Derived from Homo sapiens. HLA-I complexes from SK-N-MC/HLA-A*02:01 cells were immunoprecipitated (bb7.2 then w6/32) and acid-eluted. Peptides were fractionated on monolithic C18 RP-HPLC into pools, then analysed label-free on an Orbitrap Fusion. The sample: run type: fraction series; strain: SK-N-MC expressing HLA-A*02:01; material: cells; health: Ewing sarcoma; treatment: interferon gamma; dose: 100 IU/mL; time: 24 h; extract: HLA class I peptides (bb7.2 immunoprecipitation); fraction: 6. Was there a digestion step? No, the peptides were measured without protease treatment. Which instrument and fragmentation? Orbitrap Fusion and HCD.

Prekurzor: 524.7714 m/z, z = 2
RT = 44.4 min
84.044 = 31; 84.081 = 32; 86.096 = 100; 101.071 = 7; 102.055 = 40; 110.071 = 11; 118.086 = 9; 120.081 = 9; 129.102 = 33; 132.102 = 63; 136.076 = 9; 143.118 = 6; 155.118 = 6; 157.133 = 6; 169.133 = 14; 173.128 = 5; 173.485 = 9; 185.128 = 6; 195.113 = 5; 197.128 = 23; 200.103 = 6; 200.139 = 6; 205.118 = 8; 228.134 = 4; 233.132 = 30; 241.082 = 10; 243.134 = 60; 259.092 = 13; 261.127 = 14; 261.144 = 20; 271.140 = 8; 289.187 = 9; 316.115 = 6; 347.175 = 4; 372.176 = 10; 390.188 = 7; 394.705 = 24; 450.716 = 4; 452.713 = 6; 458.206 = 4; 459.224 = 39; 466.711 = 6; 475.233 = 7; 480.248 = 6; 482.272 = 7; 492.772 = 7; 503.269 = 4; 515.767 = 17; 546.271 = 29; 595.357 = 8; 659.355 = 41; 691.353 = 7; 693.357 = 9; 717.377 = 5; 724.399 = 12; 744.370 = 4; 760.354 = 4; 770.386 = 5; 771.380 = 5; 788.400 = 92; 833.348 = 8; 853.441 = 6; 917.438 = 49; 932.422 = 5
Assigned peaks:
- 132.102: y1
- 261.144: y2
- 390.188: y3
- 503.269: y4
- 347.175: b3
- 475.233: b4
- 546.271: b5
- 659.355: b6
- 788.400: b7
- 394.705: b7^2
- 917.438: b8
- 459.224: b8^2
- 243.134: y2-H2O
- 372.176: y3-H2O
- 458.206: b4-NH3
- 482.272: b5-CH4SO
- 595.357: b6-CH4SO
- 724.399: b7-CH4SO
- 770.386: b7-H2O
- 853.441: b8-CH4SO
- 492.772: p-CH4SO^2
- 515.767: p-H2O^2
- 157.133: int AL-CO
- 185.128: int AL
- 200.103: int AQ
- 241.082: int EE-H2O
- 259.092: int EE
- 271.140: int AQA
- 84.044: imm(E-H2O)
- 84.081: imm(K-NH3)
- 86.096: imm(L/I)
- 101.071: imm(Q)
- 102.055: imm(E)
Candidates, best first: {"KM[Oxidation]AQALEEL": 0.99}
PTMs: oxidation on M2; Protein: Lamin-B2 (LMNB2, Q03252); Position in protein: 255-263; Protein's organism: Homo sapiens; Neutral mass: 1047.528 Da; Order taken from the database: K1-A3